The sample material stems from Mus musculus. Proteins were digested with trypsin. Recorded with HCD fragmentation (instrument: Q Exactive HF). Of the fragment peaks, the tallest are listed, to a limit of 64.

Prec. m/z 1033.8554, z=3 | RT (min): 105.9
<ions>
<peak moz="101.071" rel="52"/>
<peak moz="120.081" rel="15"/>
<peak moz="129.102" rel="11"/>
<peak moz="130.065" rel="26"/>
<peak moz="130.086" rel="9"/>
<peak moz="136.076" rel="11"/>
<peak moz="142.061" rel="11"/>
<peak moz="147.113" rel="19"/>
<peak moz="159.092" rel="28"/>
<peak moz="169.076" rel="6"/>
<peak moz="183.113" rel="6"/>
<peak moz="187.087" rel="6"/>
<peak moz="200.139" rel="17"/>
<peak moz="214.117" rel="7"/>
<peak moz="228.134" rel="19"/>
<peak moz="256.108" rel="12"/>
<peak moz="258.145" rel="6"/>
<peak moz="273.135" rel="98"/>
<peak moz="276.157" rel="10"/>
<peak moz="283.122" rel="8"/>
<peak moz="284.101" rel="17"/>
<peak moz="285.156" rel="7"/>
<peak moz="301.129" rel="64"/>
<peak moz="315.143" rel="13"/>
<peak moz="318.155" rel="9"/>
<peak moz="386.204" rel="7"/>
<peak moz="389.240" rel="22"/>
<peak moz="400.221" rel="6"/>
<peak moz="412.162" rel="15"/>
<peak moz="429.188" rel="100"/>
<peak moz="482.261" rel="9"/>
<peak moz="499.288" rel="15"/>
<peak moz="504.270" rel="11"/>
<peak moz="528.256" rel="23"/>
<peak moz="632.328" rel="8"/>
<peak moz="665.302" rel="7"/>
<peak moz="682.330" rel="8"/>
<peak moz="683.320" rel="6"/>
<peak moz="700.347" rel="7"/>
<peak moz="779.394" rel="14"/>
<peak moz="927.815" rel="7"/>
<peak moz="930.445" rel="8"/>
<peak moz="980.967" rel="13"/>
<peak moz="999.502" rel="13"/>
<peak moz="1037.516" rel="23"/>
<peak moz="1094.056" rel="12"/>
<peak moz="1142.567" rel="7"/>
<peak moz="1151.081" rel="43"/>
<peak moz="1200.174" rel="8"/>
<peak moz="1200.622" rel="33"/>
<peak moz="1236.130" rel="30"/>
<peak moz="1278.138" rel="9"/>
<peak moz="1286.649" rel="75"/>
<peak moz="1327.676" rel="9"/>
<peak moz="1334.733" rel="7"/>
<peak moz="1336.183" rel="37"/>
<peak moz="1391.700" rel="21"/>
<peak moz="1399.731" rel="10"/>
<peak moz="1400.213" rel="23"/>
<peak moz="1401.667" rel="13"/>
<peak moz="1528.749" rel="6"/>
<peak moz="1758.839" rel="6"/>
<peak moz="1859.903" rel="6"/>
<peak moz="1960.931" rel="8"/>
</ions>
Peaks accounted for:
y1+ +K: 147.113
y2+ +E: 276.157
y3+ +L: 389.240
y4+ +D: 504.270
y5+ +Q: 632.328
y6+ +F: 779.394
y12+: 1528.749
y14+ +TE: 1758.839
y15+ +T: 1859.903
y15++: 930.445
y16+ +T: 1960.931
y16++: 980.967
y17++ +L: 1037.516
y18++ +I: 1094.056
y19++ +N: 1151.081
y20++ +V: 1200.622
y21++ +A: 1236.130
y22++ +T: 1286.649
y23++ +V: 1336.183
y24++ +Q: 1400.213
b2+ +NW: 301.129
b3+ +Q: 429.188
b4+ +V: 528.256
b6+ +TA: 700.347
y1-H2O+: 129.102
y1-NH3+: 130.086
y2-H2O+: 258.145
y19-NH3++: 1142.567
y22-NH3++: 1278.138
y23-NH3++: 1327.676
y24-NH3++: 1391.700
b2-H2O+: 283.122
b2-NH3+: 284.101
b3-NH3+: 412.162
b6-H2O+: 682.330
b6-NH3+: 683.320
a2+: 273.135
int. QV-CO: 200.139
int. VN: 214.117
int. QV: 228.134
int. AVN: 285.156
int. WQ: 315.143
int. TAVN: 386.204
int. QVTA: 400.221
Imm-Q: 101.071
Imm-F: 120.081
Imm-Y: 136.076
Imm-W: 159.092
What it could be:
* NWQVTAVNILTTTEEGYRMLFQDLEK, firm
Elemental formula: C138H215N35O44S; Calculated monoisotopic mass: 3098.5383 Da; Mass error: +2.0 ppm; Intensity explained: 86%; Bond coverage: 18 of 25; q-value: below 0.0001; Observed mass: 3098.544 Da; Order not fixed by the main ion series: N1-W2, T13-E14, E15-L20